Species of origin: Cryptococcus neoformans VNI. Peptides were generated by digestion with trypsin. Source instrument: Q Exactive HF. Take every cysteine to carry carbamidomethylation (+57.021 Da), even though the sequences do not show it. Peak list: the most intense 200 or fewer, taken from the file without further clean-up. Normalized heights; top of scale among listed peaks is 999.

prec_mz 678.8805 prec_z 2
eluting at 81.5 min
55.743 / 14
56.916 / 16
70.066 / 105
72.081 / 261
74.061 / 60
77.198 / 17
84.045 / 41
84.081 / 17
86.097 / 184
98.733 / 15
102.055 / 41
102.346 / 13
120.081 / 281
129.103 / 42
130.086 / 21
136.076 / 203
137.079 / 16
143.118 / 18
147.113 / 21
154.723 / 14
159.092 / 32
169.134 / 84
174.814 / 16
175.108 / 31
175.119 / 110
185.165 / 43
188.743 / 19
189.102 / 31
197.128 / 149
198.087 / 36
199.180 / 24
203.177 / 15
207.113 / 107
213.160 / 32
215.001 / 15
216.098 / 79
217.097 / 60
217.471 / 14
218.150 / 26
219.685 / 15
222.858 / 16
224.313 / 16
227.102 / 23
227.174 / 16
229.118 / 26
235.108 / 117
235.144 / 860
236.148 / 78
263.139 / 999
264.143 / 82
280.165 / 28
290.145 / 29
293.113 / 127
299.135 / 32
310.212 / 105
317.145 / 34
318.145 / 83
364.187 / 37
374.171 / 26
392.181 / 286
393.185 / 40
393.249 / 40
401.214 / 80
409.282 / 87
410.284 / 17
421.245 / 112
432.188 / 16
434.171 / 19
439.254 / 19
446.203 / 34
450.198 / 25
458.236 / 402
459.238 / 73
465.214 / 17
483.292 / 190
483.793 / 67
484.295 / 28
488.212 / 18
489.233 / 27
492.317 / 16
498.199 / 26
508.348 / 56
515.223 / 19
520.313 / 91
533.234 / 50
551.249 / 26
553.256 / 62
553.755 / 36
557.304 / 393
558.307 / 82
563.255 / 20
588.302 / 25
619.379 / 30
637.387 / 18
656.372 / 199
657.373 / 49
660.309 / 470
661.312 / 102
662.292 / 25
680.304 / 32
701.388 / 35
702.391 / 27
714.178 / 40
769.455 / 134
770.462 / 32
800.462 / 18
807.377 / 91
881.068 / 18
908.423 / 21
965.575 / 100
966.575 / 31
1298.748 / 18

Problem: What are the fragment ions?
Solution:
y1 +R: 175.12
y3 +PE: 401.21
y4 +G: 458.24
y5 +V: 557.30
y6 +V: 656.37
y7 +L: 769.46
y9 +PV: 965.58
y9 2+: 483.29
b2 +VY: 263.14
b3 +E: 392.18
b4 +P: 489.23
b5 +V: 588.30
b6 +L: 701.39
b7 +V: 800.46
b3-H2O: 374.17
a2: 235.14
a3: 364.19
int PV-CO: 169.13
int VL-CO: 185.17
int PV: 197.13
int VL: 213.16
int EP: 227.10
int YE: 293.11
int PVL: 310.21
int PVLV: 409.28
int EPVL: 439.25
int PVLVV: 508.35
Imm-P: 70.07
Imm-V: 72.08
Imm-E-H2O: 84.05
Imm-L/I: 86.10
Imm-E: 102.06
Imm-Y: 136.08
Imm-Y 13C: 137.08
a2 13C: 236.15
b2 13C: 264.14
b3 13C: 393.19
int PVLV 13C: 410.28
y4 13C: 459.24
y9 2+ 13C: 483.79
y9 2+ 13C2: 484.30
y5 13C: 558.31
y6 13C: 657.37
b6 13C: 702.39
y7 13C: 770.46
y9 13C: 966.58

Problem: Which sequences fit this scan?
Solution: VYEPVLVVGPER
Estimated confidence: 99%
Other possibilities: none in contention